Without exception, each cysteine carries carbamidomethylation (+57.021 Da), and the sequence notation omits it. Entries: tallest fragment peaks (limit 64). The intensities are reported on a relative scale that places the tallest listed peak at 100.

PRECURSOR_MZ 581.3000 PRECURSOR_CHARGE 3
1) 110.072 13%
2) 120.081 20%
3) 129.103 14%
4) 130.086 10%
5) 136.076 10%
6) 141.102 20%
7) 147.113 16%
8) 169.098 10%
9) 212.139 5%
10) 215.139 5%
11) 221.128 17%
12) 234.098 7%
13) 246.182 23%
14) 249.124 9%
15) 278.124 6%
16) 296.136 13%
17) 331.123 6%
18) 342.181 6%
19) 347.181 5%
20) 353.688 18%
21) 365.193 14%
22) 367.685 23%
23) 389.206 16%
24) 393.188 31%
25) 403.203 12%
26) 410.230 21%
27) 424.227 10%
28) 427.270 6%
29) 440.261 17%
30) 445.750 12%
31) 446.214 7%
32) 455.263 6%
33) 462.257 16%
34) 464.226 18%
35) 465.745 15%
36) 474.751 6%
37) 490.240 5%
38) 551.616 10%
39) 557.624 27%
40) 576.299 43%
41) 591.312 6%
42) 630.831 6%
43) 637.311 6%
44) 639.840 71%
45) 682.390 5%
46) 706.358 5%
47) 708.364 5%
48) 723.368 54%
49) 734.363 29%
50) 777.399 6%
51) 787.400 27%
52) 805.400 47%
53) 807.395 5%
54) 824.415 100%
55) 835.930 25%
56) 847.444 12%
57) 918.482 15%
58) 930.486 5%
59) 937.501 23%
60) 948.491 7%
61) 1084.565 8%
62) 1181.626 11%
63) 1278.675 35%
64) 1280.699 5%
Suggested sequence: APGTHPPFITFNSEVK
How sure: 99%
Molecular formula: C81H120N20O23; Monoisotopic mass: 1740.8835 Da; Backbone bonds with an ion: 13 of 15; Protein: Chloride intracellular channel protein 4 (CLIC4, Q9Y696); Precursor neutral mass: 1740.878 Da; Order not shown by the fragments: G3-T4, S13-E14
Marked peaks:
1) 110.072 13% "H immonium"
2) 120.081 20% "F immonium"
3) 129.103 14% "y1-H2O"
4) 130.086 10% "y1-NH3"
5) 136.076 10% "n/a"
6) 141.102 20% "a2"
7) 147.113 16% "y1"
8) 169.098 10% "b2"
9) 212.139 5% "n/a"
10) 215.139 5% "internal IT"
11) 221.128 17% "internal TF-CO"
12) 234.098 7% "n/a"
13) 246.182 23% "y2"
14) 249.124 9% "internal TF"
15) 278.124 6% "internal GTH-H2O"
16) 296.136 13% "internal GTH"
17) 331.123 6% "internal NSE"
18) 342.181 6% "internal PPF"
19) 347.181 5% "n/a"
20) 353.688 18% "n/a"
21) 365.193 14% "n/a"
22) 367.685 23% "n/a"
23) 389.206 16% "n/a"
24) 393.188 31% "internal PGTH"
25) 403.203 12% "b8^2"
26) 410.230 21% "n/a"
27) 424.227 10% "n/a"
28) 427.270 6% "n/a"
29) 440.261 17% "n/a"
30) 445.750 12% "n/a"
31) 446.214 7% "b5-H2O"
32) 455.263 6% "internal PPFI"
33) 462.257 16% "y4"
34) 464.226 18% "b5"
35) 465.745 15% "n/a"
36) 474.751 6% "n/a"
37) 490.240 5% "internal PGTHP"
38) 551.616 10% "n/a"
39) 557.624 27% "y15^3"
40) 576.299 43% "y5"
41) 591.312 6% "y10^2"
42) 630.831 6% "y11-H2O^2"
43) 637.311 6% "n/a"
44) 639.840 71% "y11^2"
45) 682.390 5% "n/a"
46) 706.358 5% "n/a"
47) 708.364 5% "y12^2"
48) 723.368 54% "y6"
49) 734.363 29% "n/a"
50) 777.399 6% "a8"
51) 787.400 27% "y14^2"
52) 805.400 47% "b8"
53) 807.395 5% "y7-NH3"
54) 824.415 100% "y7"
55) 835.930 25% "y15^2"
56) 847.444 12% "n/a"
57) 918.482 15% "b9"
58) 930.486 5% "n/a"
59) 937.501 23% "y8"
60) 948.491 7% "n/a"
61) 1084.565 8% "y9"
62) 1181.626 11% "y10"
63) 1278.675 35% "y11"
64) 1280.699 5% "n/a"

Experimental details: The material is from Homo sapiens. Fragmentation used: HCD.